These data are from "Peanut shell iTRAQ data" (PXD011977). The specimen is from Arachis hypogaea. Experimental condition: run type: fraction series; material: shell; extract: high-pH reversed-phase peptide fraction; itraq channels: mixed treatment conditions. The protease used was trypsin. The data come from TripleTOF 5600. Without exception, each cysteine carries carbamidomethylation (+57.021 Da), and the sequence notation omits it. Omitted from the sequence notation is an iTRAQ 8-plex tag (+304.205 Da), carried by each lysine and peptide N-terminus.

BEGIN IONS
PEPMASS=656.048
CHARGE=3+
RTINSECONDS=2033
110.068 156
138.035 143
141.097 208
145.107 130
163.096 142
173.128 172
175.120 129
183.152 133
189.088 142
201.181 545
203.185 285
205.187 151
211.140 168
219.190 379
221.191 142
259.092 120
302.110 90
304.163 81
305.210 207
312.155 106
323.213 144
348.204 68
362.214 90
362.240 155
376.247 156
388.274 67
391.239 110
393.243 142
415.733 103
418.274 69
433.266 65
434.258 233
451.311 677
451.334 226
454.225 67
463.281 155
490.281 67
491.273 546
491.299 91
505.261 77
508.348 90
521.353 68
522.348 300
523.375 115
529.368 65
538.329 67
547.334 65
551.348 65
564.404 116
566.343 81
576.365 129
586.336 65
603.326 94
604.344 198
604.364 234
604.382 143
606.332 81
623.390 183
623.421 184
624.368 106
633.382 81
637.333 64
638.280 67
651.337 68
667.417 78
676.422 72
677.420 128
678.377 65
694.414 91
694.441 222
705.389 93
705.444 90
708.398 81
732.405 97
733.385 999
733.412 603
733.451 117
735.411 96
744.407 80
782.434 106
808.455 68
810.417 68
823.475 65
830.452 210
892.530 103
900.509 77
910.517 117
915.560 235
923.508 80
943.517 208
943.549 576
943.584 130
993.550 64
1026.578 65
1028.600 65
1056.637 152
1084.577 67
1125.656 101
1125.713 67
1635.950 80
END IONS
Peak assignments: 451.311 [y1], 733.412 [b4], 943.549 [b6], 491.273 [b2], 522.348 [y2], 604.364 [b3], 694.441 [y4], 830.452 [b5], 362.240 [b1], 463.281 [a2], 1056.637 [b7], 576.365 [a3], 677.420 [y4-NH3], 910.517 [y6], 1125.656 [b8-H2O], 676.422 [y4-H2O], 823.475 [y5]
Possible sequences:
  GELEPLLSEATAK	99%
Formula: C73[13C]14H148N20[15N]2O28
Matched intensity: 29%
Cleavages seen: 11 of 12
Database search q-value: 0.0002
Measured neutral mass: 1965.122 Da